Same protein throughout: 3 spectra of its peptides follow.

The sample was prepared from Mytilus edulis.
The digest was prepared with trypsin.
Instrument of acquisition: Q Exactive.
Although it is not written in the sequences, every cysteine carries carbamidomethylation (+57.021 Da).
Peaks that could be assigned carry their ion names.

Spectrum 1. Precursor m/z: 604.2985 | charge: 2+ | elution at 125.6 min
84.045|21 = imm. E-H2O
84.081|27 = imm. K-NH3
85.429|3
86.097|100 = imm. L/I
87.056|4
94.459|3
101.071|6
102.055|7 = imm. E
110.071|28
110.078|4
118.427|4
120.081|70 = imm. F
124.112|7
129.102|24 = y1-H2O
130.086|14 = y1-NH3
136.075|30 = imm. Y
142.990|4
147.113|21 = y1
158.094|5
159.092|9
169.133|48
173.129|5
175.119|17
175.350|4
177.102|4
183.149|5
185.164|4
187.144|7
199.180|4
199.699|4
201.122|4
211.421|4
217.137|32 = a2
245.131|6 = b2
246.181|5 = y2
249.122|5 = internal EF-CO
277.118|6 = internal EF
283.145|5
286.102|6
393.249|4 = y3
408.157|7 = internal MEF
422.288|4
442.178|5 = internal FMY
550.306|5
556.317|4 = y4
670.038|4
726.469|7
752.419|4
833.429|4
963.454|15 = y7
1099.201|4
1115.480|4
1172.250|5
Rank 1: LMEFMYFVK
Estimated confidence: firm

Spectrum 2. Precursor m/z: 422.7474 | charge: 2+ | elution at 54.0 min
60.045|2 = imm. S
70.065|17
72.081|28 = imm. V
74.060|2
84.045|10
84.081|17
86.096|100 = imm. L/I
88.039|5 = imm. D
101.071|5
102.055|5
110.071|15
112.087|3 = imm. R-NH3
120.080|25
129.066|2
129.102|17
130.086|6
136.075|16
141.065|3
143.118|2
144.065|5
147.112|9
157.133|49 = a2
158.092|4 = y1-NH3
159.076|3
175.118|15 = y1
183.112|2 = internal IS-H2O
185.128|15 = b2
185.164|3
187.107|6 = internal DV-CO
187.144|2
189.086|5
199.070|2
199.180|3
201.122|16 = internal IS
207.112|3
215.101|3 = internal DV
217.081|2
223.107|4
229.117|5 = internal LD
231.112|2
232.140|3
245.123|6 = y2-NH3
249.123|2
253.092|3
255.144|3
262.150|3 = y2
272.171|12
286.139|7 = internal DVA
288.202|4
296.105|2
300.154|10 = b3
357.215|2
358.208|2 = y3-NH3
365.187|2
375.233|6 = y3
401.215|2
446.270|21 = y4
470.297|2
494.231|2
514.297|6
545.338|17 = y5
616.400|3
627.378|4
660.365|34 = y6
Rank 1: ALDVAISR
Estimated confidence: firm

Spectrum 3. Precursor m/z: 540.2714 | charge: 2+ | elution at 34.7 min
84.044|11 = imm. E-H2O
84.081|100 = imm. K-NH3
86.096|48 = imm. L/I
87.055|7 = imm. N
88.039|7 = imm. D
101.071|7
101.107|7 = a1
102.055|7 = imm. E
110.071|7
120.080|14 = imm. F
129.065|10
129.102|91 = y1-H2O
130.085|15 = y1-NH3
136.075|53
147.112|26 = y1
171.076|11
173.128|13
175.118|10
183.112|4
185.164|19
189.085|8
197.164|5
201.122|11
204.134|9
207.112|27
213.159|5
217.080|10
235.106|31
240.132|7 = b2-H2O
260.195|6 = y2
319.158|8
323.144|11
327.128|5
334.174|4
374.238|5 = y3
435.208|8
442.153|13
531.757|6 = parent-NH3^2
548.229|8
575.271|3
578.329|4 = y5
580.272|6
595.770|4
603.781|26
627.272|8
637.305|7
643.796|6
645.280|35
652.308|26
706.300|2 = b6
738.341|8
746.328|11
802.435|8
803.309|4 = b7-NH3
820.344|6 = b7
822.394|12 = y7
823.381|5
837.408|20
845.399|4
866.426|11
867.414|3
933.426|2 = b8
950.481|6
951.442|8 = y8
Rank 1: KEDEGFNIK
Estimated confidence: firm
Likely also present: YAVTPGGDDGK, 2+, precursor 540.25. Ions: 204.134: y2, 235.106: b2, 319.158: y3, 334.174: b3, 548.229: y6, 645.280: y7, 746.328: y8, 845.399: y9

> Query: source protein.
CYFIP (MEDL_13095, A0A8S3QUP6).